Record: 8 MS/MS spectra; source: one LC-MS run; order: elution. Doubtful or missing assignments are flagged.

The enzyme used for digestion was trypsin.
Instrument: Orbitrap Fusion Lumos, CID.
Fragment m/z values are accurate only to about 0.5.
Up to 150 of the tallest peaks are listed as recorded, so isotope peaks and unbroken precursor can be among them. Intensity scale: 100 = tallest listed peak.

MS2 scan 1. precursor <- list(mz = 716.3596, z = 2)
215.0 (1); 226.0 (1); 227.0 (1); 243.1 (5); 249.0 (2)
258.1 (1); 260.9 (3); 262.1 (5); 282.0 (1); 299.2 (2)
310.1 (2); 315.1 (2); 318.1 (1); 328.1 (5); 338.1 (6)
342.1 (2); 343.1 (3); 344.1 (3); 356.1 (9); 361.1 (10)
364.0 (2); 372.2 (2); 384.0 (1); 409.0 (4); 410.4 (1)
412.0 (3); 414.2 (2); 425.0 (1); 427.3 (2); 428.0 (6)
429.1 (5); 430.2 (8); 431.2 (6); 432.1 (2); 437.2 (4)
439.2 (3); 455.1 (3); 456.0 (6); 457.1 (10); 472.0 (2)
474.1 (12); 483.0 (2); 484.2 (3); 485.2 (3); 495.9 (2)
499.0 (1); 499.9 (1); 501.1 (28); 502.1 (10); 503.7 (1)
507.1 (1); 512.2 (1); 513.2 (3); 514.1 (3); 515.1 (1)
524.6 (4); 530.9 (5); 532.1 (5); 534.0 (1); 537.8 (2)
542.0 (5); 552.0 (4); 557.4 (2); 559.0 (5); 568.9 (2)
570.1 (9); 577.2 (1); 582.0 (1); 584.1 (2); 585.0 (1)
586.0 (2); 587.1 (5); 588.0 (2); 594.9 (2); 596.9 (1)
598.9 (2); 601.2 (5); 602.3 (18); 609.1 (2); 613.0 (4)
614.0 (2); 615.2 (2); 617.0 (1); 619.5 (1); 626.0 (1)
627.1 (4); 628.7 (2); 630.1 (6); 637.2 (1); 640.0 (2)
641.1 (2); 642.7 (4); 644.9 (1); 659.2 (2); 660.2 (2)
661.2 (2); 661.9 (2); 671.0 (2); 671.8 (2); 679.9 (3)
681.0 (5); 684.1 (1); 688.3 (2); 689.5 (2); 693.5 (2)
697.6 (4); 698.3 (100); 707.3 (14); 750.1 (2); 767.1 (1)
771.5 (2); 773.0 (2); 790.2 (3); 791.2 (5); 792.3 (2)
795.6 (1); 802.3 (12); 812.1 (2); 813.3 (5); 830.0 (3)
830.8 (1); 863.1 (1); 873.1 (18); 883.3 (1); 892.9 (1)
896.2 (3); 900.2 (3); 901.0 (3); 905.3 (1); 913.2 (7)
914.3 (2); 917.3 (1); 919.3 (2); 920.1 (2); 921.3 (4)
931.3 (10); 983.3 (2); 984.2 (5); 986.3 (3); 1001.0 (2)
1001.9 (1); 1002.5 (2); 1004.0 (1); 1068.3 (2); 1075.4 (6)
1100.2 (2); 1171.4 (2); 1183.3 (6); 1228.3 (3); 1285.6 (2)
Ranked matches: {"MEANIASLTPEQK": "75%"}
Matched peaks:
m/z 501.1: y4
m/z 602.3: y5
m/z 802.3: y7
m/z 873.1: y8
m/z 986.3: y9
m/z 260.9: b2
m/z 559.0: b5
m/z 630.1: b6
m/z 931.3: b9
m/z 1285.6: b12
m/z 698.3: y6-17
m/z 428.0: b4-18
m/z 542.0: b5-17
m/z 613.0: b6-17
m/z 813.3: b8-17
m/z 913.2: b9-18
m/z 707.3: parent-18^2
m/z 502.1: y4 13C
m/z 614.0: b6-17 13C

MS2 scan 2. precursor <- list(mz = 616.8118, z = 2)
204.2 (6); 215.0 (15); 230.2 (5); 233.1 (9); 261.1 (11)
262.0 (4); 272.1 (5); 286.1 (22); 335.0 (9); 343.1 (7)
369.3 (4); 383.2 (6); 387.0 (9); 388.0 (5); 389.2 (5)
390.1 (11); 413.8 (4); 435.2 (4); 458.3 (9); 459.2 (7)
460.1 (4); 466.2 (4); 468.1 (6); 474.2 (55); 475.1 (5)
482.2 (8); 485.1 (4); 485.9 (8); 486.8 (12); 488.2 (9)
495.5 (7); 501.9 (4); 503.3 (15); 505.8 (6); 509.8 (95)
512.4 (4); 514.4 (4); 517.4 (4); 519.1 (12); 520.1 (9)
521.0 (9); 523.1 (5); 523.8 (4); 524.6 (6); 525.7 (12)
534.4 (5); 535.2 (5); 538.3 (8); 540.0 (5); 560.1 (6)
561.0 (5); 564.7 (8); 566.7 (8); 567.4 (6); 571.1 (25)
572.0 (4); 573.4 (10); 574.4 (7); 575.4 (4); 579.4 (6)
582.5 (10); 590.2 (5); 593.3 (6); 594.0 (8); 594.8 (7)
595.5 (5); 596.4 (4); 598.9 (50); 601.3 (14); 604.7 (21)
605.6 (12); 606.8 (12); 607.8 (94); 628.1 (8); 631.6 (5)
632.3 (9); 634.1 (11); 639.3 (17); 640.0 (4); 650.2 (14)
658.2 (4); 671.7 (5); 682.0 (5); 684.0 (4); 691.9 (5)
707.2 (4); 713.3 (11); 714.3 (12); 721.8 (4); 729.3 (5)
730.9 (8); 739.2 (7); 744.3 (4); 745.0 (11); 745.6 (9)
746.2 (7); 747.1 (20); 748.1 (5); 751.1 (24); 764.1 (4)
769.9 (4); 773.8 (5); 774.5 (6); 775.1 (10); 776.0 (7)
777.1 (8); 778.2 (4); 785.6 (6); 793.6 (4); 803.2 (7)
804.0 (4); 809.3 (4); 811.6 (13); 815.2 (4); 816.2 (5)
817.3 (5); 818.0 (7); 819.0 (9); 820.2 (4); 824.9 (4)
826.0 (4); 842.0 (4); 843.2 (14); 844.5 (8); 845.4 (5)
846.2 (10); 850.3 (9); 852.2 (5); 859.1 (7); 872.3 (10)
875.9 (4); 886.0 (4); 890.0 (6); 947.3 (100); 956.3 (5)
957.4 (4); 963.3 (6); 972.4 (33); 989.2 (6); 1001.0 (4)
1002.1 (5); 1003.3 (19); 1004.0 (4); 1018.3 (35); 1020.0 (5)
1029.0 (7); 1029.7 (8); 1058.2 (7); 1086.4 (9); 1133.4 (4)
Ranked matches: {"VDAPVTDSLMGK": "99%"}
Precursor error: -2.3 ppm
Matched peaks:
m/z 335.0: y3
m/z 535.2: y5
m/z 650.2: y6
m/z 751.1: y7
m/z 850.3: y8
m/z 947.3: y9
m/z 474.2: y9^2
m/z 1018.3: y10
m/z 509.8: y10^2
m/z 1133.4: y11
m/z 215.0: b2
m/z 286.1: b3
m/z 383.2: b4
m/z 482.2: b5
m/z 1086.4: b11
m/z 607.8: parent-18^2

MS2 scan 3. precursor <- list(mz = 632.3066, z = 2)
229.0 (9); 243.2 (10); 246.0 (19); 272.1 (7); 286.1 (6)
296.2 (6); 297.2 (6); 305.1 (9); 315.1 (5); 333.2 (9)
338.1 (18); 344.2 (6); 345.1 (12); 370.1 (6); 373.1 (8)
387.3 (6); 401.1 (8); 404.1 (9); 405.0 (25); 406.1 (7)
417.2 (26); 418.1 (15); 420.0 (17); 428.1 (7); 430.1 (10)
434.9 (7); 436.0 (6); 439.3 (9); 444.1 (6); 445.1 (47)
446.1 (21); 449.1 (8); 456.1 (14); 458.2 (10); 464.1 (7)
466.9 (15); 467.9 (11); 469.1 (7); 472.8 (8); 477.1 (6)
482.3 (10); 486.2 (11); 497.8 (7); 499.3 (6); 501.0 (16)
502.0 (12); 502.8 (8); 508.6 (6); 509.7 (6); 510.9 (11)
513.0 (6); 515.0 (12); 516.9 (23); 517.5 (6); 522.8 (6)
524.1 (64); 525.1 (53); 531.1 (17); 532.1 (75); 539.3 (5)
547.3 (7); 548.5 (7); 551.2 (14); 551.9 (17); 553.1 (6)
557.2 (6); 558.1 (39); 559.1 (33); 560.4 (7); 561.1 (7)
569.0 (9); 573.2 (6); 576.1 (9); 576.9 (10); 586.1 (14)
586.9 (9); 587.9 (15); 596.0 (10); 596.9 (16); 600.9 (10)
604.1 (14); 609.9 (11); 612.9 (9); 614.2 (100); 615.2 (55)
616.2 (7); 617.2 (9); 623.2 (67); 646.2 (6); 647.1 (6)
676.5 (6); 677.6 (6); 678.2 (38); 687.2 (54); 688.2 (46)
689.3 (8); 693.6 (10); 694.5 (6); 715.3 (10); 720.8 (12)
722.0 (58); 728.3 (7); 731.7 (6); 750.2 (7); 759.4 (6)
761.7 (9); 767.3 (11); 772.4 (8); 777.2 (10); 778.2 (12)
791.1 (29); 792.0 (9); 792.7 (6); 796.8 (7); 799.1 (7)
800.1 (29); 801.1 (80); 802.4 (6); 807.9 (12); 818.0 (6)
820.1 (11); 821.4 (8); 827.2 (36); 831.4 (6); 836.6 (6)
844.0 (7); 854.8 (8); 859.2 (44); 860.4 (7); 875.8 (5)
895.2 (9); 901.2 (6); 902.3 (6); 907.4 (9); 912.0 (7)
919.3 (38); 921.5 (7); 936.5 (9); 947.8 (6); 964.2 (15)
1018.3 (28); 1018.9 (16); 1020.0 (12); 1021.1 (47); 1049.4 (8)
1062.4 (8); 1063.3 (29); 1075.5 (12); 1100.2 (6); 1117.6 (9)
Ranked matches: {"MNVQIEESWK": "85%"}
Precursor error: +1.7 ppm
Matched peaks:
m/z 333.2: y2
m/z 420.0: y3
m/z 678.2: y5
m/z 791.1: y6
m/z 919.3: y7
m/z 1018.3: y8
m/z 246.0: b2
m/z 345.1: b3
m/z 586.1: b5
m/z 715.3: b6
m/z 315.1: y2-18
m/z 531.1: y4-18
m/z 902.3: y7-17
m/z 229.0: b2-17
m/z 456.1: b4-17
m/z 569.0: b5-17
m/z 445.1: a4
m/z 623.2: parent-18^2
m/z 792.0: y6 13C

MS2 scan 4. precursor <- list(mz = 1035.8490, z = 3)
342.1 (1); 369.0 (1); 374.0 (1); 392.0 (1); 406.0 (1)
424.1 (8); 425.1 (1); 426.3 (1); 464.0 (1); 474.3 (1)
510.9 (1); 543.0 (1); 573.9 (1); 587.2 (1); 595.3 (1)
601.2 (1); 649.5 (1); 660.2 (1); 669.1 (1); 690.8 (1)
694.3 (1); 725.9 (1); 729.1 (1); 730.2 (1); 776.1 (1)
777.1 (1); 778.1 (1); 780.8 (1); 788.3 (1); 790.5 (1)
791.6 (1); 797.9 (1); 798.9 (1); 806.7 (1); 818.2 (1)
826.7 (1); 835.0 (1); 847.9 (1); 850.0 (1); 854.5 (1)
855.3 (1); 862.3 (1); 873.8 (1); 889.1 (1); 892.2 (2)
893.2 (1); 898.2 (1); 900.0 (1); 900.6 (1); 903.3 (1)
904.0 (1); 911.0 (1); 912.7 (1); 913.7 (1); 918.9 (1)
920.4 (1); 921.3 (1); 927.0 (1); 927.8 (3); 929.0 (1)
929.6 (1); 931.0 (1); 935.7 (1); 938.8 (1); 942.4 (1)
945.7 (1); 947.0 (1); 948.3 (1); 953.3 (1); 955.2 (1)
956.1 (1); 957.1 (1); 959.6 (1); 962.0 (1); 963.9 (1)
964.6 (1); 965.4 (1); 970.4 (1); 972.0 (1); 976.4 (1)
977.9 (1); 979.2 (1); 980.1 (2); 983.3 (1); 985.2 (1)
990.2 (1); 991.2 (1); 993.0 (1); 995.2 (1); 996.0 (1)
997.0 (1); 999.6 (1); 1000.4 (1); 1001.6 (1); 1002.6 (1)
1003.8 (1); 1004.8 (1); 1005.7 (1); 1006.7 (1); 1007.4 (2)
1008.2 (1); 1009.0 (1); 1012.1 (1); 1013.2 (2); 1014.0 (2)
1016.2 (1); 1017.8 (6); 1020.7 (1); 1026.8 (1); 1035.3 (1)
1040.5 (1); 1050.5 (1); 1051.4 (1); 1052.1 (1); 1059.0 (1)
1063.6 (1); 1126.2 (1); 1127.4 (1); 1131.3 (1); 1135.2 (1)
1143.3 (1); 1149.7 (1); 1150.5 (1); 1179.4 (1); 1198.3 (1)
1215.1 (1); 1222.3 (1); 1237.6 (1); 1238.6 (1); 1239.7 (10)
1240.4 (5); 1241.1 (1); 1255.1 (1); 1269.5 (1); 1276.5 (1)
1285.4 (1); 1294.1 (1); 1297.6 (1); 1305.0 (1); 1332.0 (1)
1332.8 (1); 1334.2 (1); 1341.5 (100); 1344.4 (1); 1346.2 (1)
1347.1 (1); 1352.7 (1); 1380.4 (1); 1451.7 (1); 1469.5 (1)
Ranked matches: not identified

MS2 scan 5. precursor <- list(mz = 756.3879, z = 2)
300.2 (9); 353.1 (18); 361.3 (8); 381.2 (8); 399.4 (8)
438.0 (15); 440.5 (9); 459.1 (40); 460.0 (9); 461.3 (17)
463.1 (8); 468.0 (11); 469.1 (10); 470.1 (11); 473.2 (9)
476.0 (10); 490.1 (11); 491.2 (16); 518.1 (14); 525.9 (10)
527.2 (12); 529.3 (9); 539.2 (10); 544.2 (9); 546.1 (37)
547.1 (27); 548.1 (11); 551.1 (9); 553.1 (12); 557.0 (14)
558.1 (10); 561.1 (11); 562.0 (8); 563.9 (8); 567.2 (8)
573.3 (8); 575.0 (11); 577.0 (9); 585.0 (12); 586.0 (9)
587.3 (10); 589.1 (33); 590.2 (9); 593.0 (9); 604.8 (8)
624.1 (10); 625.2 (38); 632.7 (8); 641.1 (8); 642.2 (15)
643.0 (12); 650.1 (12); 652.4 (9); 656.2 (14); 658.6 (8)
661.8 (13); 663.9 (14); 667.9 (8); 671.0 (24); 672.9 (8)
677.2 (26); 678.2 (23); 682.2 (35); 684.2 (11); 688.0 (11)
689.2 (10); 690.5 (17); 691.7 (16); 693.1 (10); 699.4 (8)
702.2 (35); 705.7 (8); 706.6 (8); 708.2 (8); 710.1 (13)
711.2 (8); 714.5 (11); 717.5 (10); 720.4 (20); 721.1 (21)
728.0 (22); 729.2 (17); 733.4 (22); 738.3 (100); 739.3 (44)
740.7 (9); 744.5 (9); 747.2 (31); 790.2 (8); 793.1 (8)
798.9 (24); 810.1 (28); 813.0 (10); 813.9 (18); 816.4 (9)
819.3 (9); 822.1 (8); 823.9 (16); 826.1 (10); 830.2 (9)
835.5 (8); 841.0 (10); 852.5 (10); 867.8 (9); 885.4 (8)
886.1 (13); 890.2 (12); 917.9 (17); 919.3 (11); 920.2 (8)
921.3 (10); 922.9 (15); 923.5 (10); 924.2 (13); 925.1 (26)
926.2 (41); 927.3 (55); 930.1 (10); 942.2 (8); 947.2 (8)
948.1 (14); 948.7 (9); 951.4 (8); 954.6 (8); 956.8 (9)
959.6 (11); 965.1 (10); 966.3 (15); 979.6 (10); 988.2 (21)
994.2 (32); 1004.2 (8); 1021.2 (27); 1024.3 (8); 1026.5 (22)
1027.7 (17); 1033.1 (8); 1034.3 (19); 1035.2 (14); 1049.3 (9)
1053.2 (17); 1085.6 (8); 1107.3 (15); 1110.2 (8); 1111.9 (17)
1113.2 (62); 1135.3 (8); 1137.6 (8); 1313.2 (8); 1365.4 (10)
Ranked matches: {"GLAYIAIQEDGSFK": "75%"}
Matched peaks:
m/z 381.2: y3
m/z 438.0: y4
m/z 553.1: y5
m/z 682.2: y6
m/z 810.1: y7
m/z 994.2: y9
m/z 1107.3: y10
m/z 518.1: b5
m/z 589.1: b6
m/z 702.2: b7
m/z 830.2: b8
m/z 1365.4: b13
m/z 793.1: y7-17
m/z 684.2: b7-18
m/z 942.2: b9-17
m/z 490.1: a5
m/z 561.1: a6
m/z 747.2: parent-18^2
m/z 590.2: b6 13C

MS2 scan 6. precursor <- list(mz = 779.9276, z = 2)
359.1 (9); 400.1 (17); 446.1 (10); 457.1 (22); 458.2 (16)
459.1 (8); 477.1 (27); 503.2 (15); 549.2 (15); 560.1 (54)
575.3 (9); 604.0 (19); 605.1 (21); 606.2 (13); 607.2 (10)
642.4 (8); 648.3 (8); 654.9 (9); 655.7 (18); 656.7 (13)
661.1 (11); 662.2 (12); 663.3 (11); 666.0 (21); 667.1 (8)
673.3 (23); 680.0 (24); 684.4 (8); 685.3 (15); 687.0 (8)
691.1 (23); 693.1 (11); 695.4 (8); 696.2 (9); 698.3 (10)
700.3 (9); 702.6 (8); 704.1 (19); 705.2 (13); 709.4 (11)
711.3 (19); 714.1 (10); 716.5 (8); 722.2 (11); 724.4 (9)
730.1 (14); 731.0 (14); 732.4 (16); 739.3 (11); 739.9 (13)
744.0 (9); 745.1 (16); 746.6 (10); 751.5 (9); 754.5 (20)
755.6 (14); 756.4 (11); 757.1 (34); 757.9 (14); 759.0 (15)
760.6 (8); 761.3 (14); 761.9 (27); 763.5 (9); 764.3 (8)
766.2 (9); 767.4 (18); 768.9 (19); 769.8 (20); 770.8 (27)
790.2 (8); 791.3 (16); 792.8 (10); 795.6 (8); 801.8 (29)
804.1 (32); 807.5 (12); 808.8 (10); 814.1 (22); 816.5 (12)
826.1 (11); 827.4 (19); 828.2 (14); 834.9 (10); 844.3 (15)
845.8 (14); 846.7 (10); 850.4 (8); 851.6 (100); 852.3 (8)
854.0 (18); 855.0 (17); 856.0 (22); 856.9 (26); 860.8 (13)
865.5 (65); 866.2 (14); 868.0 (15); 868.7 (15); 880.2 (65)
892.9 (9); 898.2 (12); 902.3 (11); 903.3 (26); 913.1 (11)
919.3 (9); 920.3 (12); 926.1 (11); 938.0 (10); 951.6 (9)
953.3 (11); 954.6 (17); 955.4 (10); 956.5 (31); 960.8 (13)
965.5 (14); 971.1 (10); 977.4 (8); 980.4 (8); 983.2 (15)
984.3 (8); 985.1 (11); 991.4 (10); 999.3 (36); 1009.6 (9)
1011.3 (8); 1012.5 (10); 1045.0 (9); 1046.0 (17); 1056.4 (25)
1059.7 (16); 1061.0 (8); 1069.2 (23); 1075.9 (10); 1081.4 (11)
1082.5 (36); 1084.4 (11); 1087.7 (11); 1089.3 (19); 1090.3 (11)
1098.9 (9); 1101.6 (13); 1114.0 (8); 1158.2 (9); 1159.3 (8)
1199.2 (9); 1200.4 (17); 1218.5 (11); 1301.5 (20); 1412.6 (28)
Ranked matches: unidentified

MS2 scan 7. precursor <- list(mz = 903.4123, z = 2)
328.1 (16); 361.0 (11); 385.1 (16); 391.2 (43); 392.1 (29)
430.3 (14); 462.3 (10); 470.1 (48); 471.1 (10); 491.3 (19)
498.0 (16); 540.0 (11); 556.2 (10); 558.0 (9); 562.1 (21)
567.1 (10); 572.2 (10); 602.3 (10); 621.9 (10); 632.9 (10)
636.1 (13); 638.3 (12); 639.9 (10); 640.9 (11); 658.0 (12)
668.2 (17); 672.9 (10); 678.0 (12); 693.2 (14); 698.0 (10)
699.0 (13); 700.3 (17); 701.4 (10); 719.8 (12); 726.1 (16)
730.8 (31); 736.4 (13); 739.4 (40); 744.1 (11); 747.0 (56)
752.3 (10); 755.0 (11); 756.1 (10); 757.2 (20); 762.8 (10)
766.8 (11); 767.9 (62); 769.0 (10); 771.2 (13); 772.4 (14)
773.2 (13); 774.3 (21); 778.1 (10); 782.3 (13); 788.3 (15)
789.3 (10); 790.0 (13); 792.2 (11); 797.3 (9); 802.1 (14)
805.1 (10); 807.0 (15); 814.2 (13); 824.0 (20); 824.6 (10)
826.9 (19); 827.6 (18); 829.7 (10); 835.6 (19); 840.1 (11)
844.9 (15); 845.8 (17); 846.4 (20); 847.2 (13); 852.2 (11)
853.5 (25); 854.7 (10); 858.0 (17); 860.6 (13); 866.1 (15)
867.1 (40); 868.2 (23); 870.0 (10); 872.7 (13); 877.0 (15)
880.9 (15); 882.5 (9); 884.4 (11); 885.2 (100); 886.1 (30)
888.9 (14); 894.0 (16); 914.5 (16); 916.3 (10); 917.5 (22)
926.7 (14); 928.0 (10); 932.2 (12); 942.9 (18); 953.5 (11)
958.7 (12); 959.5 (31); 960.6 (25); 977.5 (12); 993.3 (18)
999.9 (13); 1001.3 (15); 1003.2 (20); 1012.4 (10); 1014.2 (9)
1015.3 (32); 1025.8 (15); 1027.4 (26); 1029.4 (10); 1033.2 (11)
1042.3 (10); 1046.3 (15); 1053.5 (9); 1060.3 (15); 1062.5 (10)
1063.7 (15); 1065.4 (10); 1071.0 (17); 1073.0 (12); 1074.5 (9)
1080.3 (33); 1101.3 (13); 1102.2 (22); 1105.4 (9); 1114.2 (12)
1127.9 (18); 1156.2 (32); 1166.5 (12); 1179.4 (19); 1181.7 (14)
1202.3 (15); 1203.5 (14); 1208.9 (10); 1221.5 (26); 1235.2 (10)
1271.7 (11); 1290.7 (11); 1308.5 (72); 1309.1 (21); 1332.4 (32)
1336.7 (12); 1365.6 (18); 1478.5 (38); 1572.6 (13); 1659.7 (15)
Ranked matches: {"VC(nem)GISC(nem)VSNMASGISK": "95%"}
Precursor error: -3.2 ppm
Matched peaks:
m/z 491.3: y5
m/z 562.1: y6
m/z 693.2: y7
m/z 993.3: y10
m/z 1221.5: y11
m/z 1308.5: y12
m/z 1478.5: y14
m/z 328.1: b2
m/z 385.1: b3
m/z 498.0: b4
m/z 1572.6: b14
m/z 1659.7: b15
m/z 567.1: b5-18
m/z 470.1: a4

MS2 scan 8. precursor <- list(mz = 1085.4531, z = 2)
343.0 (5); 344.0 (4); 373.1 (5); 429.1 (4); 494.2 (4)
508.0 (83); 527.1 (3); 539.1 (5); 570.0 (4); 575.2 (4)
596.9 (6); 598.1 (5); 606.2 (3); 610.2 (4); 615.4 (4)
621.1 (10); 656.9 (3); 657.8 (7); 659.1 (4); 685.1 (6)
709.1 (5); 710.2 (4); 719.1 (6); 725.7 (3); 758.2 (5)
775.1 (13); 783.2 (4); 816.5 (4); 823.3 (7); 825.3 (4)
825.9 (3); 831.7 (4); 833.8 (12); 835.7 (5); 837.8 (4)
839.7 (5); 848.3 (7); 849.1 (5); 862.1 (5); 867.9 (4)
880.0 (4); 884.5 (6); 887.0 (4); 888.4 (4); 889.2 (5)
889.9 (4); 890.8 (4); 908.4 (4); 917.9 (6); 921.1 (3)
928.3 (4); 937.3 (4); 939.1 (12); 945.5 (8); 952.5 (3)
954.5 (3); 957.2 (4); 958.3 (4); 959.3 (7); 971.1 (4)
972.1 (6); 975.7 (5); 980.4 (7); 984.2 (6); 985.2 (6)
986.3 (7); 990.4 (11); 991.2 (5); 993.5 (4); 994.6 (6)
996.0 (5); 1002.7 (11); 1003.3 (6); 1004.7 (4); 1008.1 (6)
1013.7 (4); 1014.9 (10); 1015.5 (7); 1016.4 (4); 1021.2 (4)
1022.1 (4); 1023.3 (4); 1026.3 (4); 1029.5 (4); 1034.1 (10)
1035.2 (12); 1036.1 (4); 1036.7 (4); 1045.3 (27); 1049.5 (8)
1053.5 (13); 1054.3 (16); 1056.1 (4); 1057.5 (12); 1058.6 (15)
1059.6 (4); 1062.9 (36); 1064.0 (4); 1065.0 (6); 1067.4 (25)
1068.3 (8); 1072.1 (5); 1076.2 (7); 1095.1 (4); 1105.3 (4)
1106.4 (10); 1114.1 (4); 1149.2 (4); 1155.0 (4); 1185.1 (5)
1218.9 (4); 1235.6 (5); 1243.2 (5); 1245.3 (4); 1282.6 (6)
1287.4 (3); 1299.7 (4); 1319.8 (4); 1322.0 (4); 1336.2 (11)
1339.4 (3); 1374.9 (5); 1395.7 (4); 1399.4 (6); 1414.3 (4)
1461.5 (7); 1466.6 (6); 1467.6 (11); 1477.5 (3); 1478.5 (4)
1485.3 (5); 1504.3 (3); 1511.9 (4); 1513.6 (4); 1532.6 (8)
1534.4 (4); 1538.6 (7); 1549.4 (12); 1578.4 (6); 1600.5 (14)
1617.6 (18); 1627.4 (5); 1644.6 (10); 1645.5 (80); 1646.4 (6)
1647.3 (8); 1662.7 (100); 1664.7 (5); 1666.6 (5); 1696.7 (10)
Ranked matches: none found